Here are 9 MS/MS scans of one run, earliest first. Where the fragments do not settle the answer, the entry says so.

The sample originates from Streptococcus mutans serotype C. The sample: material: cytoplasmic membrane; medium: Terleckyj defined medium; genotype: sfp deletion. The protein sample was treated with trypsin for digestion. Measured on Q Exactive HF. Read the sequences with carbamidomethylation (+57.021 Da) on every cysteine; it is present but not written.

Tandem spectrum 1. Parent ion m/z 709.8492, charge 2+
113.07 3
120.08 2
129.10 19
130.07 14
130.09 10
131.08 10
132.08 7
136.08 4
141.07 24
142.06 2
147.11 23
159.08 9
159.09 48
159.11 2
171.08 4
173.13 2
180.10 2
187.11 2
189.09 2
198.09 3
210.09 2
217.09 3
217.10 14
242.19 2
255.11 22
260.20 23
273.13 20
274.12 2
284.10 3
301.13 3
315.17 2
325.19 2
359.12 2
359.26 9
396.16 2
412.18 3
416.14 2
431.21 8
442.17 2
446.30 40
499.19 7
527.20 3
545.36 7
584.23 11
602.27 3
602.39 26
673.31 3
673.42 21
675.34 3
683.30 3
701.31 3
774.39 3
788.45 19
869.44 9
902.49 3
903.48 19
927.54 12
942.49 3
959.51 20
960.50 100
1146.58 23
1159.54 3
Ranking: no confident match
Measured neutral mass: 1417.684 Da

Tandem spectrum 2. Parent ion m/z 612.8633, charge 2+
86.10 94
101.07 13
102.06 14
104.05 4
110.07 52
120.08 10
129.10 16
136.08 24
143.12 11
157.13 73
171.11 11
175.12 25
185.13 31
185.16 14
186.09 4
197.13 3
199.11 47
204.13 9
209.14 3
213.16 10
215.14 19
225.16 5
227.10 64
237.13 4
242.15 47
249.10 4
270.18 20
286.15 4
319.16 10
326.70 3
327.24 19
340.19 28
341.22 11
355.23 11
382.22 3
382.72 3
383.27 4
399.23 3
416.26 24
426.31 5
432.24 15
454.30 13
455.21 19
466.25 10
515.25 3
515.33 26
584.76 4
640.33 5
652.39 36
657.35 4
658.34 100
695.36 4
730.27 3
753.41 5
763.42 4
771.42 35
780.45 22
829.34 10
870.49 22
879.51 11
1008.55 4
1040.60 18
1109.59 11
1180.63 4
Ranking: unassigned
Measured neutral mass: 1223.712 Da

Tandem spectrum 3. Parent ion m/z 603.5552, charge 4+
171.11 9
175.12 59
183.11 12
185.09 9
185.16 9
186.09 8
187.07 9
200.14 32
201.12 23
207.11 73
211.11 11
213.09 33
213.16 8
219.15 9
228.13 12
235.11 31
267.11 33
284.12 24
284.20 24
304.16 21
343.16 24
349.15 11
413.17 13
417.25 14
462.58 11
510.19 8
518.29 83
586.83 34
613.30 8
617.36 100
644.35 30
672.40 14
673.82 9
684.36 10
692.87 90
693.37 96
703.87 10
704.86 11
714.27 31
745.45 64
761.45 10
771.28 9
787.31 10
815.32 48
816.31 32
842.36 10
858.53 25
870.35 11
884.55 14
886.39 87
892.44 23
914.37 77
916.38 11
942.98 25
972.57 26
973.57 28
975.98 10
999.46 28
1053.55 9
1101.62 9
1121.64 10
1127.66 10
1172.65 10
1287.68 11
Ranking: no reliable match
Measured neutral mass: 2410.192 Da

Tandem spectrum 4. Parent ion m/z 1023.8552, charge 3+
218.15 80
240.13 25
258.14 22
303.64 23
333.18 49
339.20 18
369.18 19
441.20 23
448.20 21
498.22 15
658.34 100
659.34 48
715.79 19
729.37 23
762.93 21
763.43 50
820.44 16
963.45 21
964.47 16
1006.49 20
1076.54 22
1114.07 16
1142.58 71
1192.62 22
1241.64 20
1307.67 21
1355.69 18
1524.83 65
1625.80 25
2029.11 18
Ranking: none found
Measured neutral mass: 3068.544 Da
Some peaks fit a peptide that may have been co-isolated: GISVEAEVGTIGGEEDGIIGRGELAPIDDAK (3+), giving 218.15 is y2 | 258.14 is b3 | 333.18 is y3 | 448.20 is y4 | 658.34 is y6 | 729.37 is y7 | 1241.64 is y12

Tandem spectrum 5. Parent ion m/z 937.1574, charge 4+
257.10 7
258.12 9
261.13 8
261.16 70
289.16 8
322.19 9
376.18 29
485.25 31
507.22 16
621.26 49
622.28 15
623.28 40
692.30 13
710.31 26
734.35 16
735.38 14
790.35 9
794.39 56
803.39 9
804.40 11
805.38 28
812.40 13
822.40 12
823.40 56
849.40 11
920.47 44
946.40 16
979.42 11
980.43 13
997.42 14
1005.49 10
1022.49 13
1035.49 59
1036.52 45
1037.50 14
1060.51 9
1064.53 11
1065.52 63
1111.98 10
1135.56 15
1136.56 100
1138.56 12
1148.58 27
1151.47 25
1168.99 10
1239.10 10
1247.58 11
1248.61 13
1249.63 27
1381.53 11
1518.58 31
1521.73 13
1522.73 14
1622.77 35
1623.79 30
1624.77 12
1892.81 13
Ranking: unassigned
Measured neutral mass: 3744.600 Da

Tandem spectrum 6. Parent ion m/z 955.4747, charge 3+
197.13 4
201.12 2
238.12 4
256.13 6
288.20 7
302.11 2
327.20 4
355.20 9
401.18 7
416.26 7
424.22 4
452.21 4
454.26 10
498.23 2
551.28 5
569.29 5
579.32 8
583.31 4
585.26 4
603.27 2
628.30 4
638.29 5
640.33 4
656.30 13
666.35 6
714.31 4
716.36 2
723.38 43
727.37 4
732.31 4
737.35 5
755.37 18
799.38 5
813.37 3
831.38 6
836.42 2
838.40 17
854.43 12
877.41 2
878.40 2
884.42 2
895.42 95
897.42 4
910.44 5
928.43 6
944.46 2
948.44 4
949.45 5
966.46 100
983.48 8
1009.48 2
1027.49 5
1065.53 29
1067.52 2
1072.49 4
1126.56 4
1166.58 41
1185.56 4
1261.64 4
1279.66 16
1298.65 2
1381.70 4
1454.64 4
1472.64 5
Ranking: no confident match
Measured neutral mass: 2863.402 Da

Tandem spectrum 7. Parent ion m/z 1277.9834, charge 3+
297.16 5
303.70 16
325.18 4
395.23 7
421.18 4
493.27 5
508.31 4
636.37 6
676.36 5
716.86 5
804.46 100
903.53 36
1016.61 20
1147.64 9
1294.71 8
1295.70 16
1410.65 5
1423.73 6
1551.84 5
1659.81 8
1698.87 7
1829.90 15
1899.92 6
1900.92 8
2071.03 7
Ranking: unknown
Measured neutral mass: 3830.928 Da

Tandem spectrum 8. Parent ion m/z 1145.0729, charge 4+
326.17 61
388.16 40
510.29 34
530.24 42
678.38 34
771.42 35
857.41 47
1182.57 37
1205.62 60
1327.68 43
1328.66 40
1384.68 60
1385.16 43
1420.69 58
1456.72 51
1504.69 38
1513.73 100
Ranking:
* RLLYSRNIPHDSVEEVLEDLCFLSLFEEYQQIISEHR	35%
* none of these	65%
Measured neutral mass: 4576.262 Da
Identified fragments:
326.17 61 n/a
388.16 40 n/a
510.29 34 n/a
530.24 42 n/a
678.38 34 n/a
771.42 35 n/a
857.41 47 n/a
1182.57 37 n/a
1205.62 60 n/a
1327.68 43 n/a
1328.66 40 n/a
1384.68 60 y22 2+
1385.16 43 n/a
1420.69 58 n/a
1456.72 51 n/a
1504.69 38 n/a
1513.73 100 y24 2+

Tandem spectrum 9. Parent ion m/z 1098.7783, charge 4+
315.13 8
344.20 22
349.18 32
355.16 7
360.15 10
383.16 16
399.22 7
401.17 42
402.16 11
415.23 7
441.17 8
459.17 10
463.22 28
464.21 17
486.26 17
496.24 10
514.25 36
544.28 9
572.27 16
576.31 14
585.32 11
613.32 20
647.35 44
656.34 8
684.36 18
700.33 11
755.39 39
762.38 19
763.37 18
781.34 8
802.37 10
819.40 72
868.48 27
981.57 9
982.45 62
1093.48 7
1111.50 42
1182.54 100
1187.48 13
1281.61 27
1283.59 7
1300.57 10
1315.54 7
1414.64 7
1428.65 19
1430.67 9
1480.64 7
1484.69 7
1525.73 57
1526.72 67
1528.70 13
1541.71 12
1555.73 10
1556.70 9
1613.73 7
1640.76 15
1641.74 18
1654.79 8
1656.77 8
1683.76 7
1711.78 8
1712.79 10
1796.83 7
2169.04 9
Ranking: no reliable match
Measured neutral mass: 4391.084 Da